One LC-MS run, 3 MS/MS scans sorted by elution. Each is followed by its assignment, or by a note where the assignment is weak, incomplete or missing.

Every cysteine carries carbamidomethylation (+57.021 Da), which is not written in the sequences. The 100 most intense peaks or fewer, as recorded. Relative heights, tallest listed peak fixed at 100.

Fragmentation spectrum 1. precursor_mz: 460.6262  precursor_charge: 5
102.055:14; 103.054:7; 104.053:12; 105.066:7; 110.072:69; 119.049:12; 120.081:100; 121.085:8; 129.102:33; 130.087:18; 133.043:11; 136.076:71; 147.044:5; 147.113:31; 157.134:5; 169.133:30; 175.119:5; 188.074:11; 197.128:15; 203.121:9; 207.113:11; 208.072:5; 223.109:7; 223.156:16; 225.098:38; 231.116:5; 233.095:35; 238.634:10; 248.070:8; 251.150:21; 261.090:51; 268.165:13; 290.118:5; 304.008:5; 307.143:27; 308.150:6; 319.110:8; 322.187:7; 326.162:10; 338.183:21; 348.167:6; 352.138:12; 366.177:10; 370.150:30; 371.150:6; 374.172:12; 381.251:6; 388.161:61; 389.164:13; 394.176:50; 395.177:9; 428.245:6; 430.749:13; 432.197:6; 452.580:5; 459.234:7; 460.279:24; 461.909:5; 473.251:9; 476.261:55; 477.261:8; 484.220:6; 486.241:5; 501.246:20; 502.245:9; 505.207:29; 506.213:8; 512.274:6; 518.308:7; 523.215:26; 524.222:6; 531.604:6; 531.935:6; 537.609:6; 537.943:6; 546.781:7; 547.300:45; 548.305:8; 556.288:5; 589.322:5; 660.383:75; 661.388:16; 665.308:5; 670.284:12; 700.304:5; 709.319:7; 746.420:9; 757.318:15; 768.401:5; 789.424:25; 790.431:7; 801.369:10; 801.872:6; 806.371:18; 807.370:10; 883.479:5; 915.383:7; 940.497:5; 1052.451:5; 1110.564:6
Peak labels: 147.113 y1, 307.143 y2, 394.176 y3, 523.215 y4, 670.284 y5, 757.318 y6, 915.383 y8, 1052.451 y9, 709.319 y12++, 801.369 y14++, 388.161 b3, 501.246 b4, 768.401 b7, 129.102 y1-H2O, 130.087 y1-NH3, 290.118 y2-NH3, 505.207 y4-H2O, 700.304 y12-H2O++, 233.095 b2-H2O, 370.150 b3-H2O, 223.109 a2, 473.251 a4, 169.133 internal-PV-CO, 197.128 internal-PV, 223.156 internal-HI-CO, 225.098 internal-SH, 248.070 internal-SC, 251.150 internal-HI, 268.165 internal-PVA, 322.187 internal-ALH, 338.183 internal-SHI, 366.177 internal-HLD, 381.251 internal-IPVA, 518.308 internal-PVALH, 102.055 imm. E, 110.072 imm. H, 120.081 imm. F, 133.043 imm. C(cam), 136.076 imm. Y, 121.085 imm. F M+1, 371.150 b3-H2O M+1, 389.164 b3 M+1, 395.177 y3 M+1, 502.245 b4 M+1, 506.213 y4-H2O M+1, 524.222 y4 M+1, 801.872 y14++ M+1
Peptide: YSHIPVALHLDHGTSFESCK at M+1
Probability: 0.99
Alternative assignments: n/a

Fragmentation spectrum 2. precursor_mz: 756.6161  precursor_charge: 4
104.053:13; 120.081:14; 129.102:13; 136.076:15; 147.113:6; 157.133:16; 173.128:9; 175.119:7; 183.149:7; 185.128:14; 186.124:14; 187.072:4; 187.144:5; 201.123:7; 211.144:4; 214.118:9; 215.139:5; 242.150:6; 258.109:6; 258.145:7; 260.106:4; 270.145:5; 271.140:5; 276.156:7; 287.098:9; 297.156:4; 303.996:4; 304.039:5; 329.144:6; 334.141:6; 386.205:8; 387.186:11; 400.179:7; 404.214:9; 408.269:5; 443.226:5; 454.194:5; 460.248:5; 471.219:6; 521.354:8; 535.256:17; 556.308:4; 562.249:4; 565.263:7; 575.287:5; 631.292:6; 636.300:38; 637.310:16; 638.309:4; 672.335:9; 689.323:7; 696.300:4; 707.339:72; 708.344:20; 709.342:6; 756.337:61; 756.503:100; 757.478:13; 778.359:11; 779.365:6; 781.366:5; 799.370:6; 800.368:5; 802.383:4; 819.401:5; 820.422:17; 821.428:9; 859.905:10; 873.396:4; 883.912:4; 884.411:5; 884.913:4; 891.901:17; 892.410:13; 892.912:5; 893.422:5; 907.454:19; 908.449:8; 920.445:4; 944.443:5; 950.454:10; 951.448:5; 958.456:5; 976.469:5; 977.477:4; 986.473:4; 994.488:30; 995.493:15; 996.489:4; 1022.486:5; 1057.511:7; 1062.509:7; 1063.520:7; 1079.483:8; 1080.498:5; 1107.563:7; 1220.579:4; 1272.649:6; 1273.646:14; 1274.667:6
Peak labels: 147.113 y1, 276.156 y2, 404.214 y3, 535.256 y4, 636.300 y5, 707.339 y6, 820.422 y7, 907.454 y8, 994.488 y9, 1107.563 y10, 185.128 b2, 471.219 b5, 986.473 b10, 1057.511 b11, 1220.579 b12, 129.102 y1-H2O, 258.145 y2-H2O, 386.205 y3-H2O, 387.186 y3-NH3, 689.323 y6-H2O, 976.469 y9-H2O, 454.194 b5-NH3, 883.912 b17-H2O++, 884.411 b17-NH3++, 157.133 a2, 443.226 a5, 173.128 internal-LS-CO, 186.124 internal-KG, 187.072 internal-AN(deam), 201.123 internal-LS, 258.109 internal-QE, 260.106 internal-MQ, 287.098 internal-N(deam)GN, 104.053 imm. M, 136.076 imm. Y, 708.344 y6 M+1, 709.342 y6 M+2, 821.428 y7 M+1, 884.913 b17-NH3++ M+1, 977.477 y9-H2O M+1, 995.493 y9 M+1, 996.489 y9 M+2
Peptide: IAN(deam)GNLSESVAYKGEYSMLSSIATMQEK at M+1
Probability: 0.80
Alternative assignments: IANGN(deam)LSESVAYKGEYSMLSSIATMQEK at M+1, 0.10

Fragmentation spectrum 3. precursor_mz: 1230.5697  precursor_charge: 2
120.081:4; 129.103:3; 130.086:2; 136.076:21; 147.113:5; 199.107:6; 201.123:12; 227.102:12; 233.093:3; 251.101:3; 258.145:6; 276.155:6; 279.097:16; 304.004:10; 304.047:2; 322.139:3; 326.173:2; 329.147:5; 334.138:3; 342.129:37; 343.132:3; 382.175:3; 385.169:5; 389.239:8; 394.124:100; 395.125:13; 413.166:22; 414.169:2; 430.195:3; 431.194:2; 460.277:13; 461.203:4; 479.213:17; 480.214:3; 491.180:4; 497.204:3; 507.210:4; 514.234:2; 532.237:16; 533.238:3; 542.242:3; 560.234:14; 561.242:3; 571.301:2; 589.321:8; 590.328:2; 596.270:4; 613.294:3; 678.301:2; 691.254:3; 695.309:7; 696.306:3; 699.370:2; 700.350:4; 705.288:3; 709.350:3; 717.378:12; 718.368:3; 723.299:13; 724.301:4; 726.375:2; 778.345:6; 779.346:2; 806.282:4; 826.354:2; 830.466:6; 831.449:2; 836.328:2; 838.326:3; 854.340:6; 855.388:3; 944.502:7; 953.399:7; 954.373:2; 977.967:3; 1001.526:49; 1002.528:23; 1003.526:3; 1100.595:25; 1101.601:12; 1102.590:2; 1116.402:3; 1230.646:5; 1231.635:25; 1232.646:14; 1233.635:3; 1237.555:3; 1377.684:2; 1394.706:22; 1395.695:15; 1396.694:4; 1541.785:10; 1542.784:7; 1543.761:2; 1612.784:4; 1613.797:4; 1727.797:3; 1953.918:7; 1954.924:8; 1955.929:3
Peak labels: 147.113 y1, 276.155 y2, 389.239 y3, 460.277 y4, 589.321 y5, 717.378 y6, 830.466 y7, 944.502 y8, 1001.526 y9, 1100.595 y10, 1394.706 y12, 1541.785 y13, 1612.784 y14, 1953.918 y17, 279.097 b2, 394.124 b3, 507.210 b4, 129.103 y1-H2O, 130.086 y1-NH3, 258.145 y2-H2O, 571.301 y5-H2O, 699.370 y6-H2O, 700.350 y6-NH3, 1377.684 y12-NH3, 251.101 a2, 479.213 a4, 199.107 internal-PE-CO, 227.102 internal-PE, 326.173 internal-DIP, 329.147 internal-QEA, 334.138 internal-N(deam)AF, 342.129 internal-PEN(deam), 382.175 internal-AFY, 413.166 internal-PEN(deam)A, 497.204 internal-N(deam)AFY, 560.234 internal-PEN(deam)AF, 723.299 internal-PEN(deam)AFY, 120.081 imm. F, 136.076 imm. Y, 343.132 internal-PEN(deam) M+1, 395.125 b3 M+1, 414.169 internal-PEN(deam)A M+1, 480.214 a4 M+1, 561.242 internal-PEN(deam)AF M+1, 590.328 y5 M+1, 724.301 internal-PEN(deam)AFY M+1, 1002.528 y9 M+1, 1003.526 y9 M+2, 1101.601 y10 M+1, 1542.784 y13 M+1, 1613.797 y14 M+1, 1954.924 y17 M+1, 1955.929 y17 M+2
Peptide: YDDIPEN(deam)AFYMVGNIQEALEK
Probability: 0.98
Alternative assignments: n/a

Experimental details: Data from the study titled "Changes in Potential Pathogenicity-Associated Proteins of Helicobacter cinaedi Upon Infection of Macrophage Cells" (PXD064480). The sample was prepared from Helicobacter cinaedi CCUG 18818 = ATCC BAA-847. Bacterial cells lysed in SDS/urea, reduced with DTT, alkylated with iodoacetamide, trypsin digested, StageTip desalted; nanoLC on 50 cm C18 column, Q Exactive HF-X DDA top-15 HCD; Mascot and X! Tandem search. Experimental condition: strain: ATCC BAA-847. Enzyme used for proteolysis: trypsin.